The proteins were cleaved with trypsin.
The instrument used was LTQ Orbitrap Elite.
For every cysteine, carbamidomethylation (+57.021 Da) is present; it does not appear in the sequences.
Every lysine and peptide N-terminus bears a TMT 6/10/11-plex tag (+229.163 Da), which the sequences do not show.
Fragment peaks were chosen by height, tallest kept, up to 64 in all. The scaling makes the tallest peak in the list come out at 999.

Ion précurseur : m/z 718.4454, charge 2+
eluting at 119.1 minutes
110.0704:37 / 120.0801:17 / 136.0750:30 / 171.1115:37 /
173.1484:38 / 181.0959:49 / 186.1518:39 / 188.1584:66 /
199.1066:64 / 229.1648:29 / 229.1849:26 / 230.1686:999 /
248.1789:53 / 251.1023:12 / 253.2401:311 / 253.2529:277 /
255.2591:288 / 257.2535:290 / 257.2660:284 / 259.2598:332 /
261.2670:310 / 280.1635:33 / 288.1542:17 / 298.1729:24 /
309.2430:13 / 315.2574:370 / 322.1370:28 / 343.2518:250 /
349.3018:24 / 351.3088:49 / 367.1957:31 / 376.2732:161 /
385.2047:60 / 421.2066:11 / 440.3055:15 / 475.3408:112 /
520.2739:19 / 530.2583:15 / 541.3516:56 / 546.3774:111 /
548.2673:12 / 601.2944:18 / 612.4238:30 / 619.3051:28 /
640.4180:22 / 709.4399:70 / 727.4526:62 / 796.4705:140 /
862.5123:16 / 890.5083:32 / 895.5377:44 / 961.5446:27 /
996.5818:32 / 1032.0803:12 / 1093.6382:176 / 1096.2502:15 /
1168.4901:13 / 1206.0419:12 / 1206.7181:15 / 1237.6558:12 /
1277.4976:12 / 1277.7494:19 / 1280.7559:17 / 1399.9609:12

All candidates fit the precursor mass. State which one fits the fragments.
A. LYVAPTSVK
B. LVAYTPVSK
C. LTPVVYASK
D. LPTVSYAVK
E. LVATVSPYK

D.

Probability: 0.99
Peak labels: 230.1686 intact tag, 315.2574 a1, 343.2518 b1, 1093.6382 y8, 376.2732 y1, 796.4705 y5, 475.3408 y2, 546.3774 y3, 709.4399 y4, 727.4526 b5, 385.2047 int(PTVS), 541.3516 b3, 895.5377 y6, 280.1635 int(PTV-H2O), 996.5818 y7, 890.5083 b6, 136.0750 imm. Y, 612.4238 a4, 322.1370 int(SYA), 619.3051 int(PTVSYA), 961.5446 b7, 298.1729 int(PTV), 640.4180 b4, 288.1542 int(TVS), 862.5123 a6, 440.3055 b2, 548.2673 int(PTVSY), 421.2066 int(VSYA)